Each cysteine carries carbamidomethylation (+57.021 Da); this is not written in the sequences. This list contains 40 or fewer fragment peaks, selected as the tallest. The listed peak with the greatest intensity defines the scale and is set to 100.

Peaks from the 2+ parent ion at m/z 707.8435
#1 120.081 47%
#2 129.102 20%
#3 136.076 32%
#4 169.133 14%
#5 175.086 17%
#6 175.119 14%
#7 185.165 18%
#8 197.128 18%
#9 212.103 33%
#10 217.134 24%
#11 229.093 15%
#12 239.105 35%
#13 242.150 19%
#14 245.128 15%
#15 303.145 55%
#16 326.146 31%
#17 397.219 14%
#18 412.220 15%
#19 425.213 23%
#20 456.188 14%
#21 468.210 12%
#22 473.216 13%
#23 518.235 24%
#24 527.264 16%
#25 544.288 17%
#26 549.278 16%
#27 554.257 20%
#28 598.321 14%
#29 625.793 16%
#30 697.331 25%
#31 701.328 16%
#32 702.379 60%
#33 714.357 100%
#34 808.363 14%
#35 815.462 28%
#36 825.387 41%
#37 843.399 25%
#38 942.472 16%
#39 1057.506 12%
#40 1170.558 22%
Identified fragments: y2 (303.145) | y4 (518.235) | y6 (714.357) | y7 (843.399) | y8 (942.472) | y10 (1170.558) | b2 (245.128) | b4 (473.216) | b6 (701.328) | y6-NH3 (697.331) | y7-H2O (825.387) | y11-NH3 2+ (625.793) | b4-NH3 (456.188) | a2 (217.134) | internal PV-CO (169.133) | internal PV (197.128) | internal PN (212.103) | internal NN (229.093) | internal PNN (326.146) | internal PVTN (412.220) | internal PNNV (425.213) | internal PVTNH (549.278) | internal PNNVE (554.257) | imm F (120.081)
Peptide call: FPNNVEPVTNHF
Reliability: near certain
Lower-ranked matches: none in contention
Elemental formula: C65H91N17O19
Error: +3.3 ppm
Bond coverage: 6 of 11
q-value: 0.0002
Neutral mass: 1413.672 Da
Cleavage: one end was not made by the enzyme
Stretches of unproven order: F1-P2, P7-V8, T9-N10, H11-F12

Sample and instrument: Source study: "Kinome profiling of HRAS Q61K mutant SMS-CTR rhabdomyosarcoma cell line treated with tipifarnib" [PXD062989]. Source species: Homo sapiens. Sample conditions: strain: SMS-CTR; material: rhabdomyosarcoma cell line; genotype: HRAS Q61K mutant; extract: multiplexed kinase inhibitor bead enrichment. Digestion: trypsin. Instrument = Q Exactive HF; fragmentation = HCD.